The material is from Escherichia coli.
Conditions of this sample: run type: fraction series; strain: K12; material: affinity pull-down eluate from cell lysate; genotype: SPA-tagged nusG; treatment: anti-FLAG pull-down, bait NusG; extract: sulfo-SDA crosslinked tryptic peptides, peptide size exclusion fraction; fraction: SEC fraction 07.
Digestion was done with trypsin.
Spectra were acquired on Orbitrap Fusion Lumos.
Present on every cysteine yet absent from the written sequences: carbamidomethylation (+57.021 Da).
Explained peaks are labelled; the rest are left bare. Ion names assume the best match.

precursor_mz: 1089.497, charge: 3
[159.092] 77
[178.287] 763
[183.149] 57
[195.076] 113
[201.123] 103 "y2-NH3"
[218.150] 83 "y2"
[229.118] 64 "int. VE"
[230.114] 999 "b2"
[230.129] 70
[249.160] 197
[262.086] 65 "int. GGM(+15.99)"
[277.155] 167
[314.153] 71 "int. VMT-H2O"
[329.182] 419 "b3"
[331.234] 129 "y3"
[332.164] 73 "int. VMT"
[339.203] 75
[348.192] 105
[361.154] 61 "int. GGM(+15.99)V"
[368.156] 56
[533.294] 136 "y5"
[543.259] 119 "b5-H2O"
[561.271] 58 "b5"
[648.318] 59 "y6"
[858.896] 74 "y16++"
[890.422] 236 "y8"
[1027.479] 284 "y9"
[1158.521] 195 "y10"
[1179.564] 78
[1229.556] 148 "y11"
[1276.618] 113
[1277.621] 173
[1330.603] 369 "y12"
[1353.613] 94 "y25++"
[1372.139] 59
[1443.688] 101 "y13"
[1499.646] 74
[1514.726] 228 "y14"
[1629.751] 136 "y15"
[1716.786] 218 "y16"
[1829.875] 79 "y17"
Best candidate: TQVMTMGGM(+15.99)VEQQLSDAITAMHNQDSDLAK
Reliability: 60%
Could also be: TQVMTM(+15.99)GGMVEQQLSDAITAMHNQDSDLAK (prob. 35%)
Too few site-determining ions to place the modification firmly.
Protein's organism: Escherichia coli